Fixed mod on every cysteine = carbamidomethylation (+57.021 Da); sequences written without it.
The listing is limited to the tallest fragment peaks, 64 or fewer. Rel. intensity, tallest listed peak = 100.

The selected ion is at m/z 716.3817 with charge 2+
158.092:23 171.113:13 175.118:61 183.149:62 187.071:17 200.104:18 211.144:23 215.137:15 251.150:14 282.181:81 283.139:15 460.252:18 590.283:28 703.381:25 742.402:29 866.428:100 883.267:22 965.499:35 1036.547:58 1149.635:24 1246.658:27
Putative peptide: NAPLAVYLASDAAR
Confidence: 99%
Molecular formula: C63H102N18O20
Precursor error: -2.0 ppm
Intensity explained: 84%
Bond coverage: 8 of 13
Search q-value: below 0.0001
Taxon: Pseudomonas aeruginosa
Order not fixed by the main ion series: N1-A2, A9-A13
Marked peaks:
- 866.428: y8
- 282.181: int(APL)
- 183.149: int(PL-CO)
- 175.118: y1
- 1036.547: y10
- 965.499: y9
- 590.283: y6
- 1246.658: y12
- 703.381: y7
- 1149.635: y11
- 211.144: int(PL)
- 158.092: a2
- 187.071: int(DA)
- 283.139: b3
- 171.113: int(AV)

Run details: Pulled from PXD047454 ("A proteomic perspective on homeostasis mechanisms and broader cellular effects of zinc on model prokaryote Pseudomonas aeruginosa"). Organism of origin: Pseudomonas aeruginosa PAO1. Recorded for this sample: material: cells; medium: M9 minimal medium; time: 16 h (mid-log phase). The digest was prepared with trypsin. MS used: Q Exactive.